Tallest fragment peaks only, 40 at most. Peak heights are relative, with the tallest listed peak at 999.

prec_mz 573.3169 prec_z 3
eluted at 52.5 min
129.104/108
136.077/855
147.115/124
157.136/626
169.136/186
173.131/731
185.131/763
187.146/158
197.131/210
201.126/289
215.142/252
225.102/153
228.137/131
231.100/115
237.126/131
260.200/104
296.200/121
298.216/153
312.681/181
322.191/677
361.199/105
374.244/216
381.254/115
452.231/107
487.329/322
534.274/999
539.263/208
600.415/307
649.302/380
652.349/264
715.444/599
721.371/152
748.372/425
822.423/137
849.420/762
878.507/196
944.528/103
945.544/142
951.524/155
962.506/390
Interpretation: SLSHNLSTYDLLNIK
Probability: 0.99
Other possibilities: none in contention
Modified residues: none | Elemental formula: C76H124N20O25 | Mass error: +14.1 ppm | Cleavages seen: 10 of 14 | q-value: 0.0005 | Taxon: Leuconostoc gelidum | Residues whose order the peaks leave open: S1-L2, S3-N5, S7-T8
Explained peaks: 147.115 -> y1, 260.200 -> y2, 374.244 -> y3, 487.329 -> y4, 600.415 -> y5, 715.444 -> y6, 878.507 -> y7, 201.126 -> b2, 539.263 -> b5, 652.349 -> b6, 129.104 -> y1-H2O, 721.371 -> b7-H2O, 822.423 -> b8-H2O, 173.131 -> a2, 225.102 -> int. SH, 228.137 -> int. NL, 452.231 -> int. LSHN, 136.077 -> immonium Y

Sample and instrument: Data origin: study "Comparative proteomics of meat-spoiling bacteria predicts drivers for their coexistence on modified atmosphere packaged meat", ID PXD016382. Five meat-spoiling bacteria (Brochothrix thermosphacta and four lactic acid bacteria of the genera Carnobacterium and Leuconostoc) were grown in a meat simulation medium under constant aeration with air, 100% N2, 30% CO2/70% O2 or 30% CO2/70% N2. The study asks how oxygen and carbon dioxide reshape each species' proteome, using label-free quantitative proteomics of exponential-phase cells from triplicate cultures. The sample: material: bacterial cells; medium: meat simulation medium; time: exponential growth phase. Proteolysis: trypsin. Instrument used: Q Exactive HF-X. Fragmentation used: HCD.